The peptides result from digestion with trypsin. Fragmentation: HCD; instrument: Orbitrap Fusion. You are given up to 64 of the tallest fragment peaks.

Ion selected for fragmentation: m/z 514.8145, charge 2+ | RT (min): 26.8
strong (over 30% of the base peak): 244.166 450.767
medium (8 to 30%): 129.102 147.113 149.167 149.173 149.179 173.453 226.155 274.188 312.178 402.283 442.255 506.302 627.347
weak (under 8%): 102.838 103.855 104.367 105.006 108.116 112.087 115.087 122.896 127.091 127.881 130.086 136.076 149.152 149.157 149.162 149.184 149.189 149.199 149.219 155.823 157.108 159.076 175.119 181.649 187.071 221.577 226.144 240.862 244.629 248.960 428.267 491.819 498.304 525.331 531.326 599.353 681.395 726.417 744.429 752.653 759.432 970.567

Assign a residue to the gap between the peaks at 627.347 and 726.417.
That is a gap of 99.070, so it matches valine (V) (residue mass 99.068).

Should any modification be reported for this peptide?
Nope.

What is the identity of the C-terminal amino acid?
Lysine, K.

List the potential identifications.
RIVEEVRK
Confidence: firm, 98%

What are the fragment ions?
  112.087 immonium R-NH3
  129.102 y1-H2O+
  130.086 y1-NH3+
  147.113 y1+
  402.283 y3+
  498.304 b4+
  506.302 precursor-NH3++
  531.326 y4+
  599.353 a5+
  627.347 b5+
  726.417 b6+
  759.432 y6+

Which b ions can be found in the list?
b4, b5 and b6.

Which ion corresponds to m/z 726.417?
m/z 726.417 is labelled b6+, which refers to the first 6 residues (RIVEEV), charge 1+.

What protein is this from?
Translation initiation factor IF-2 (infB, Q8R5Z1), residues 500 to 507.